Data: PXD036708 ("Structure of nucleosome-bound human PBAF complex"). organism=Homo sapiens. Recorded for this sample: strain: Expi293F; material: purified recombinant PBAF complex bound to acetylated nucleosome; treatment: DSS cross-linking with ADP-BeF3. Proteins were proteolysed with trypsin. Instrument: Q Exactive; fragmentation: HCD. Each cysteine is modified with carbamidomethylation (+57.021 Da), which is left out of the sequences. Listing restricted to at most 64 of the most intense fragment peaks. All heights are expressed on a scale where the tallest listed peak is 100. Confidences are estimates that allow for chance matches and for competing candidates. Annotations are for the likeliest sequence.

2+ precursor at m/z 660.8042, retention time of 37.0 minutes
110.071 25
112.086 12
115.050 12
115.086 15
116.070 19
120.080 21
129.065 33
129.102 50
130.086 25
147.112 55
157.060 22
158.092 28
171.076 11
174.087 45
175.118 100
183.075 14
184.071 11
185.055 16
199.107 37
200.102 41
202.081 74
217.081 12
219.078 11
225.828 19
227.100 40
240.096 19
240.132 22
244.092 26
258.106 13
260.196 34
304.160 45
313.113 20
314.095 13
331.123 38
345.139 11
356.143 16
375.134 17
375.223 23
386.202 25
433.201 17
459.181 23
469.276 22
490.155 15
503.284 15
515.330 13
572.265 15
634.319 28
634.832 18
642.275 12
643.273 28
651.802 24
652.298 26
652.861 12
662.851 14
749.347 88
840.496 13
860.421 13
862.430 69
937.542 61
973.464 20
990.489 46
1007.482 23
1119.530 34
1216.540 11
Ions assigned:
- y1 +K, 147.112
- y2 +I, 260.196
- y3 +D, 375.223
- y4 +Q, 503.284
- y5 +M, 634.319
- y6 +D, 749.347
- y7 +I, 862.430
- y8 +Q, 990.489
- y9 +E, 1119.530
- b2 +NS, 202.081
- b3 +E, 331.123
- b4 +Q, 459.181
- b5 +I, 572.265
- y1-H2O, 129.102
- y1-NH3, 130.086
- y8-NH3, 973.464
- b2-H2O, 184.071
- b2-NH3, 185.055
- b3-H2O, 313.113
- b3-NH3, 314.095
- a2, 174.087
- precursor-H2O²⁺, 651.802
- precursor-NH3²⁺, 652.298
- internal SE, 217.081
- internal EQ-H2O, 240.096
- internal QD, 244.092
- internal EQ, 258.106
- internal SEQ, 345.139
- internal DMQ, 375.134
- internal DMQD, 490.155
Peptide matches:
  NSEQIDMQDIK - 99%
Mods: none
Chemical formula: C53H89N15O22S
Intensity explained: 52%
Backbone bonds with an ion: 9 of 10
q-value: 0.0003
Protein's organism: Homo sapiens
Measured neutral mass: 1319.594 Da
Order not fixed by the main ion series: N1-S2